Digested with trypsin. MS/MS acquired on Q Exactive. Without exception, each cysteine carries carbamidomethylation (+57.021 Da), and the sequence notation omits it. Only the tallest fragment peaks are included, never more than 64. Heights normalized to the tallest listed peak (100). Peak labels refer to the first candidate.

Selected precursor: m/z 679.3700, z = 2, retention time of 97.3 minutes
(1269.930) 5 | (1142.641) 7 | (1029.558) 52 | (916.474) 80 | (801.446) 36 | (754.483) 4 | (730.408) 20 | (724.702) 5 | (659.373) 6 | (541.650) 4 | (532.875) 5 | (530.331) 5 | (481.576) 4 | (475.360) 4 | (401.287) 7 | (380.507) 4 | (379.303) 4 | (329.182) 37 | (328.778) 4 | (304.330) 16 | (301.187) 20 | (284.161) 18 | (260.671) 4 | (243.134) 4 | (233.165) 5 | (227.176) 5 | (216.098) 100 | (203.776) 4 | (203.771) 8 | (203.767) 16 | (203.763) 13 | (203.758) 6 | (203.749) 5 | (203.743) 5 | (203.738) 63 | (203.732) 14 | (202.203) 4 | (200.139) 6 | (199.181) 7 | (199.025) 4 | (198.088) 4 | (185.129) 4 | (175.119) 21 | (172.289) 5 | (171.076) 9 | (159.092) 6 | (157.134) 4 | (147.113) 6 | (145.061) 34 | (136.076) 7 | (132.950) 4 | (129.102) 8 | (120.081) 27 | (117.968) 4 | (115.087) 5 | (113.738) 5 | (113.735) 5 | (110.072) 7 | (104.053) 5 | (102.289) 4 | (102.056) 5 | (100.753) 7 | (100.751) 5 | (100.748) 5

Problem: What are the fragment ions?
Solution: 175.12 -> y1 +R, 401.29 -> y3 +LL, 530.33 -> y4 +E, 659.37 -> y5 +E, 730.41 -> y6 +A, 801.45 -> y7 +A, 916.47 -> y8 +D, 1029.56 -> y9 +L, 1142.64 -> y10 +L, 145.06 -> b2 +SG, 216.10 -> b3 +A, 329.18 -> b4 +L, 198.09 -> b3-H2O, 301.19 -> a4, 157.13 -> internal AL-CO, 185.13 -> internal AL, 199.18 -> internal LL-CO, 227.18 -> internal LL, 243.13 -> internal EL, 102.06 -> imm(E)

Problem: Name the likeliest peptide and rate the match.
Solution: SGALLDAAEELLR
Estimated confidence: 0.99

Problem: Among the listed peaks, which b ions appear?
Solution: b2, b3 and b4.

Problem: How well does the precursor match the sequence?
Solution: m/z calculated: 679.3697. Resulting error: +0.4 ppm.